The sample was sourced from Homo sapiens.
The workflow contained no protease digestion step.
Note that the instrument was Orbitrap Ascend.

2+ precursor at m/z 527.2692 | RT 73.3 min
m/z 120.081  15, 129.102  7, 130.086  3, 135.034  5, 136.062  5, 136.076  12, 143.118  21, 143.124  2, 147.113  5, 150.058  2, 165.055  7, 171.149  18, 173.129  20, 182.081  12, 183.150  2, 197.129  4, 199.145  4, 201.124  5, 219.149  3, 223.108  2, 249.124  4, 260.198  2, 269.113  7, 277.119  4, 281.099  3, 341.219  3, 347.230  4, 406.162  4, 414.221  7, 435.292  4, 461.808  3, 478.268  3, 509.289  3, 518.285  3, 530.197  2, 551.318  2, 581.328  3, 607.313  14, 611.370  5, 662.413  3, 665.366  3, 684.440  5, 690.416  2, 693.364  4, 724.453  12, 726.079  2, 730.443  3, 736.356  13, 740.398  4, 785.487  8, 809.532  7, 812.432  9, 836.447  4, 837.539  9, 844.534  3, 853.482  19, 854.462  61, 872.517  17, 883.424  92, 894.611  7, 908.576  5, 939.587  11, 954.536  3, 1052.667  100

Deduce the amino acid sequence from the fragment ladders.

Precursor (2+) at m/z 527.2692: neutral mass 1052.524 Da.

y ladder (C-terminus first), start = water + proton (19.018):
y1 147.113: +128.095 = K
y2 260.198: +113.085 = L/I
y3 347.230: +87.032 = S
y4 478.268: +131.038 = M
y5 607.313: +129.045 = E
y6 736.356: +129.043 = E
y7 883.424: +147.068 = F
MH+ minus the last y ion: 170.11 = a gap that fits A + V, or G + L/I (order open)

Putting the steps together: (170.11 Da)FEEMSLK. This is not a full sequence. Read L as L or I.

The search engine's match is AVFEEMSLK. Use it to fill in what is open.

170.11: AV, 170.106 by calculation
Calculated mass 1052.521 Da; observed 1052.524 Da.

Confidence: 0.99
Assigned peaks: 883.424: y7, 143.118: a2, 120.081: imm(F), 607.313: y5, 736.356: y6, 129.102: y1-H2O, 147.113: y1, 347.230: y3, 406.162: int FEE, 130.086: y1-NH3, 478.268: y4, 260.198: y2